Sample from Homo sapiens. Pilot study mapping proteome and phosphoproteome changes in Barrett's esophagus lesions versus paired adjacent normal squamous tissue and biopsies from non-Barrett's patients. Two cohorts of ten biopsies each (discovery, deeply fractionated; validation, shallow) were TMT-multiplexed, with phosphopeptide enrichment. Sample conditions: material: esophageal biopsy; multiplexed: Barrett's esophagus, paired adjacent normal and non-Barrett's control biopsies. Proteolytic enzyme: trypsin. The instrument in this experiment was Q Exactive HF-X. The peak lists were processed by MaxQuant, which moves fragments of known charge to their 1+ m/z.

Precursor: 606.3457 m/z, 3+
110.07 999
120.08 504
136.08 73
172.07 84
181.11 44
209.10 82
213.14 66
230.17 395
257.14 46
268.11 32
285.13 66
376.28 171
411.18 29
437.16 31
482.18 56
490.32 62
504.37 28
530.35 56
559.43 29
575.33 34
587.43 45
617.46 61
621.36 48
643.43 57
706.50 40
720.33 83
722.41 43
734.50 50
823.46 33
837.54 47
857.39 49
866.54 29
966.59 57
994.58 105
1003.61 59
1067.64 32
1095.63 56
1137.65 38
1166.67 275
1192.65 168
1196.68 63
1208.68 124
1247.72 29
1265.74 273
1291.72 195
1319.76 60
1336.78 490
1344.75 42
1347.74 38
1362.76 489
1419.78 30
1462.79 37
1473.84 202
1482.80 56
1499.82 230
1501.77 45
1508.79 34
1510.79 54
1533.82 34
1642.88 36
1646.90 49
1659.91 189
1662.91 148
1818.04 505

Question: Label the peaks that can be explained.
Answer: 376.28 (y1 +K(+229.16)), 490.32 (y2 +N), 621.36 (y3 +M), 722.41 (y4 +T), 823.46 (y5 +T), 587.43 (b1 +(+229.16)-K(+229.16)), 734.50 (b2 +F), 994.58 (b4 +ME), 1095.63 (b5 +T), 1196.68 (b6 +T), 559.43 (a1), 706.50 (a2), 837.54 (a3), 966.59 (a4), 1067.64 (a5), 120.08 (Imm-F), 230.17 (whole tag)

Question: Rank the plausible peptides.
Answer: (+229.16)-K(+229.16)FMETTMNK(+229.16) (99%)

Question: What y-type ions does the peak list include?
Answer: y1, y2, y3, y4 and y5.

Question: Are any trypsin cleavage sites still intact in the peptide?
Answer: Uncut after K1; total 1.

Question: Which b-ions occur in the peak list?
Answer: b1, b2, b4, b5 and b6.